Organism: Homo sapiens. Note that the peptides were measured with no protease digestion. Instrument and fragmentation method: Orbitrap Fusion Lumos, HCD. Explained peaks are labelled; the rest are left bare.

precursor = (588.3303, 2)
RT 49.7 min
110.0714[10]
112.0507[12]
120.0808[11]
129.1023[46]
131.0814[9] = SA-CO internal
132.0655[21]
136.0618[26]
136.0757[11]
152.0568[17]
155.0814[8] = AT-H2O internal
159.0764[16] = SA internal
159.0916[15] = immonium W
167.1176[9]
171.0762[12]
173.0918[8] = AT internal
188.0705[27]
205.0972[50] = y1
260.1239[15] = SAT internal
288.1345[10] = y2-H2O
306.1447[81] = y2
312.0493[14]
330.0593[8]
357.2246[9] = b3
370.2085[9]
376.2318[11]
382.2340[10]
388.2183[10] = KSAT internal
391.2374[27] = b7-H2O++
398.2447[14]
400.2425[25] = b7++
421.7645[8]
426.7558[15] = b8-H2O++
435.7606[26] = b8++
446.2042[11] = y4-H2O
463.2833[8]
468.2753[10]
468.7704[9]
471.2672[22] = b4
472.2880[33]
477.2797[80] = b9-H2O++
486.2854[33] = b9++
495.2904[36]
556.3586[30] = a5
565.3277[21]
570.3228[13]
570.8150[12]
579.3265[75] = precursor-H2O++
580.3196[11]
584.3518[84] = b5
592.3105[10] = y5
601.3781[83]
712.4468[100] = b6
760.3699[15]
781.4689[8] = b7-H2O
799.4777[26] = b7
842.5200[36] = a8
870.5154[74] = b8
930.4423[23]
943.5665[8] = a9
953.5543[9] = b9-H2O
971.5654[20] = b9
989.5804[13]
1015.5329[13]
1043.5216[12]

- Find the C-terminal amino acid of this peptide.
  W (tryptophan).

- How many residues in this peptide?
  10 residues long.

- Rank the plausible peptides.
  RTVNLKSATW [0.99]

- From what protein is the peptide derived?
  Endothelial PAS domain-containing protein 1 (EPAS1, Q99814), residues 181 to 190.

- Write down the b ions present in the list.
  b3, b4, b5, b6, b7, b8 and b9.

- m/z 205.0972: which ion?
  Ion: y1. m/z: 205.0972. Corresponds to the last residue (W), charge 1+.

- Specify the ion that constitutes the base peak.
  m/z 712.4468 corresponds to b6, i.e. the first 6 residues (RTVNLK), charge 1+.